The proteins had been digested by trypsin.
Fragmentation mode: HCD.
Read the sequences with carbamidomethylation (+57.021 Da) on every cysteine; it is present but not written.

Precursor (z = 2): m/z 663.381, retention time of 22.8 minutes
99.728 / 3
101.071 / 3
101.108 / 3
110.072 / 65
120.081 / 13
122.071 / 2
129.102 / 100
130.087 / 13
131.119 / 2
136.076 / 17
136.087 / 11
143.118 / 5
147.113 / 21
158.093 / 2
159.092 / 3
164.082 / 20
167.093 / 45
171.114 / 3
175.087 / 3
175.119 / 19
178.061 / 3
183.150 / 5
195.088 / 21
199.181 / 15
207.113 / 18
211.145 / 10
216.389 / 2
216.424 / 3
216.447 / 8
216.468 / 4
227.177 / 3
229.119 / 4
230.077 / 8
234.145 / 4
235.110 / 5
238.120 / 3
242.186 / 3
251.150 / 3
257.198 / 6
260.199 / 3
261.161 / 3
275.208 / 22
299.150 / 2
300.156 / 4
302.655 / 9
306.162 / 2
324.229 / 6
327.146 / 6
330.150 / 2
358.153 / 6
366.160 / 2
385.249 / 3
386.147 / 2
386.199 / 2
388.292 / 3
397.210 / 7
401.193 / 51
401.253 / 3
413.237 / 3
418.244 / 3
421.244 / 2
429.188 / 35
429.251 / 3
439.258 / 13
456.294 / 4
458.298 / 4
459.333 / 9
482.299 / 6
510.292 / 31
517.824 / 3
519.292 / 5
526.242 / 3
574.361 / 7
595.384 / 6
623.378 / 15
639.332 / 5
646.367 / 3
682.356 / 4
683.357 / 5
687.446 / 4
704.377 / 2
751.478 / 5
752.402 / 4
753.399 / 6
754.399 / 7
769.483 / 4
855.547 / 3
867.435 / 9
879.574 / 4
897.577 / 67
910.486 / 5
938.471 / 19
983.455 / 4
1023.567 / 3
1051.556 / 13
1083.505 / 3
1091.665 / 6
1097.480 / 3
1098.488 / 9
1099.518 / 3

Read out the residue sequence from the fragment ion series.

At charge 2+, a precursor m/z of 663.381 gives a neutral mass of 1324.747 Da.

y series, read from the C-terminus, starting from water plus a proton (19.018):
y1 147.113: +128.095 = K
y2 275.208: +128.095 = K
y3 388.292: +113.084 = L/I
y4 459.333: +71.041 = A
y5 574.361: +115.028 = D
y6 687.446: +113.085 = L/I
y8 897.577: +210.131 = a gap that fits L/I + P (order open)
y10 1091.665: +194.088 = a gap that fits G + H, or P + P (order open)
End of the y ladder to MH+: 234.09 = a gap that fits A + Y, or F + S (order open)

Start at 1.007 (a proton) and follow the b series from the N-terminus:
b2 235.110: +234.103 = a gap that fits A + Y, or F + S, or H + P (order open)
b4 429.188: +194.078 = a gap that fits G + H (order open)
b5 526.242: +97.054 = P
b6 639.332: +113.090 = L/I
b7 752.402: +113.070 = L/I
b8 867.435: +115.033 = D
b9 938.471: +71.036 = A
b10 1051.556: +113.085 = L/I
Delta mass, final b ion to full peptide (MH+ minus water): 256.19 = maybe K + K

Together the steps give {234.103}{194.078}PLLDALKK, with each open stretch written as its mass. Read L as L or I.

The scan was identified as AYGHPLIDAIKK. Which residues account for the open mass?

AY accounts for the 234.103 gap (calc. 234.100).
GH accounts for the 194.078 gap (calc. 194.080).
Whole peptide: calculated 1324.750 Da, measured 1324.747.

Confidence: 99%
Ions assigned:
147.11: y1+
275.21: y2+
388.29: y3+
459.33: y4+
574.36: y5+
687.45: y6+
897.58: y8+
517.82: y9++
1091.67: y10+
235.11: b2+
429.19: b4+
526.24: b5+
639.33: b6+
752.40: b7+
867.44: b8+
938.47: b9+
1051.56: b10+
129.10: y1-H2O+
130.09: y1-NH3+
257.20: y2-H2O+
879.57: y8-H2O+
207.11: a2+
401.19: a4+
1023.57: a10+
300.16: int(IDA)
324.23: int(PLI)
358.15: int(YGH)
413.24: int(LIDA)
439.26: int(PLID)
510.29: int(PLIDA)
623.38: int(PLIDAI)
101.11: K immonium
110.07: H immonium
136.08: Y immonium